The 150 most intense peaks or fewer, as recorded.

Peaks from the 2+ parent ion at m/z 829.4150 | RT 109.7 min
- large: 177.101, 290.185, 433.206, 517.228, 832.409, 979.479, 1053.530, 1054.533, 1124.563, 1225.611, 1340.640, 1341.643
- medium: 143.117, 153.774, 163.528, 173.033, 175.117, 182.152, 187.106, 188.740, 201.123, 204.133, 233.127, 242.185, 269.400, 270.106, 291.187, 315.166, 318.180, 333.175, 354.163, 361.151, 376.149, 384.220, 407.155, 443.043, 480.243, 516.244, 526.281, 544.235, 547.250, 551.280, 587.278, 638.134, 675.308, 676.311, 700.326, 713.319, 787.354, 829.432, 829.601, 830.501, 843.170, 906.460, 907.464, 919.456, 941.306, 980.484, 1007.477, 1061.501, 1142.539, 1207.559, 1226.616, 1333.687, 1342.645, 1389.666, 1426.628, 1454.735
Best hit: (+57.02)-FLDTAFNLQAFEGK (leaning)
Measured neutral mass: 1656.815 Da
Peak labels: {"177.101": "a1", "187.106": "y2-NH3", "204.133": "y2", "290.185": "a2", "291.187": "a2 isotope", "315.166": "y3-H2O", "318.180": "b2", "333.175": "y3", "433.206": "b3", "480.243": "y4", "516.244": "b4-H2O", "551.280": "y5", "587.278": "b5-H2O", "906.460": "y8", "907.464": "y8 isotope", "979.479": "b8", "980.484": "b8 isotope", "1053.530": "y9", "1054.533": "y9 isotope", "1124.563": "y10", "1225.611": "y11", "1226.616": "y11 isotope", "1340.640": "y12", "1341.643": "y12 isotope", "1342.645": "y12 2nd isotope"}

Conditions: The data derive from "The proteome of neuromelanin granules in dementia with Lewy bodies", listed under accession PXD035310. This one is from Homo sapiens. Proteins were cut into peptides with trypsin. Instrument: Orbitrap Fusion Lumos (fragmentation by HCD).